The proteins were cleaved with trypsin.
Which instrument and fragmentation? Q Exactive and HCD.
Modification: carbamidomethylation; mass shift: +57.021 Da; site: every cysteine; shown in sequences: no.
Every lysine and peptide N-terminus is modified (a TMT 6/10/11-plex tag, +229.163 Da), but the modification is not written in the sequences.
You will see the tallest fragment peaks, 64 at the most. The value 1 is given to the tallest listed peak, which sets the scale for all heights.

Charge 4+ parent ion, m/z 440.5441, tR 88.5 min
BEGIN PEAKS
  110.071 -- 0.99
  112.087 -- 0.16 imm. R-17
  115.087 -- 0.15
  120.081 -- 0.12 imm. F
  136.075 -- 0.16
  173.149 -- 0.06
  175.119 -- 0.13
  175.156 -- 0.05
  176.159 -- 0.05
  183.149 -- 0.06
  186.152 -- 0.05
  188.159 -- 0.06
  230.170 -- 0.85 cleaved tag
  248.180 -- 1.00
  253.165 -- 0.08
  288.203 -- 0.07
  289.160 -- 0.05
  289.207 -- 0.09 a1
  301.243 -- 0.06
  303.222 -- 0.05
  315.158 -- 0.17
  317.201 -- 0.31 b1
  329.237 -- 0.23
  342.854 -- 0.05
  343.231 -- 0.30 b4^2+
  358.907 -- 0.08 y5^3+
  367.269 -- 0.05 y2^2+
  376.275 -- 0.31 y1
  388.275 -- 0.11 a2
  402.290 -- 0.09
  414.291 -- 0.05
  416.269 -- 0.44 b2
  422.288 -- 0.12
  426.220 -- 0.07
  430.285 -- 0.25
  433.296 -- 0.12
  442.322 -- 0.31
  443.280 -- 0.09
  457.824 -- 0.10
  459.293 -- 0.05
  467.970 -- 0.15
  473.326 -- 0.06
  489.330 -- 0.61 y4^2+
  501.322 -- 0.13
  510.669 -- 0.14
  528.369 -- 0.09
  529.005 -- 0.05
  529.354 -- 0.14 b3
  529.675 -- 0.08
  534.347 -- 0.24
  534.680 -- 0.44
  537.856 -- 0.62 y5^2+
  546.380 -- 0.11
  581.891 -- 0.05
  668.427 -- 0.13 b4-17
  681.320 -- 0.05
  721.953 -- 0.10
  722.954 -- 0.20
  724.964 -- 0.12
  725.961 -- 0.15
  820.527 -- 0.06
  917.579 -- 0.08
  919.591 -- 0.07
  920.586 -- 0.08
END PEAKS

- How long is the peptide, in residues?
  9 residues long.

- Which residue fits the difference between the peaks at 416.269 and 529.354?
  Observed difference: 113.085. Matching residue: leucine or isoleucine (L/I). Residue mass: 113.084.

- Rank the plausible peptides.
    SVIRPPFKK (confidence 99%)